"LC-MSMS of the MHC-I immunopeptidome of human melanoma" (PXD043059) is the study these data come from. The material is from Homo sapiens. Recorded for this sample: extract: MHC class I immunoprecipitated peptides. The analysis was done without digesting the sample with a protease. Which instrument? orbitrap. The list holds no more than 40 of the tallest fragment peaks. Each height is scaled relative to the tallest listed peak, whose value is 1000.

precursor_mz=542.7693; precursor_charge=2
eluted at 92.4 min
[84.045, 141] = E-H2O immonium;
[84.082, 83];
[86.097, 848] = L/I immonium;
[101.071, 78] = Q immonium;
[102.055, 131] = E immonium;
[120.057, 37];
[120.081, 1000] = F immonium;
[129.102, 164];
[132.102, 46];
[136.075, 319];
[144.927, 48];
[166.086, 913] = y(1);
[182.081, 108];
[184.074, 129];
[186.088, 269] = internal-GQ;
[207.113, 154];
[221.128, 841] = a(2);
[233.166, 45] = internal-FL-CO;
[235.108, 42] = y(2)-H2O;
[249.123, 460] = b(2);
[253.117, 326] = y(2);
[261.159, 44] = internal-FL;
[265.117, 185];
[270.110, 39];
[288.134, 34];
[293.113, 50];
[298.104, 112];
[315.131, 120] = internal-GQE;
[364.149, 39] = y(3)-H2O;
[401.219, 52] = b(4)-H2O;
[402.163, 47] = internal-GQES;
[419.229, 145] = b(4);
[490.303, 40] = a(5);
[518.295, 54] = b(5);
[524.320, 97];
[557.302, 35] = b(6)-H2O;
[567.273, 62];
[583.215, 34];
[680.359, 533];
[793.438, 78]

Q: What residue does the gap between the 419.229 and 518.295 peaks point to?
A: The gap equals 99.066 and corresponds to valine (V), which has a residue mass of 99.068.

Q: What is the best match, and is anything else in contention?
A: TFLGVGQESF [0.99]

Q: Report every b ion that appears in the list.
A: b2, b4 and b5.

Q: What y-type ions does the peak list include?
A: y1 and y2.

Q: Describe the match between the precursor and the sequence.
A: +0.3 ppm, based on a calculated m/z of 542.7691.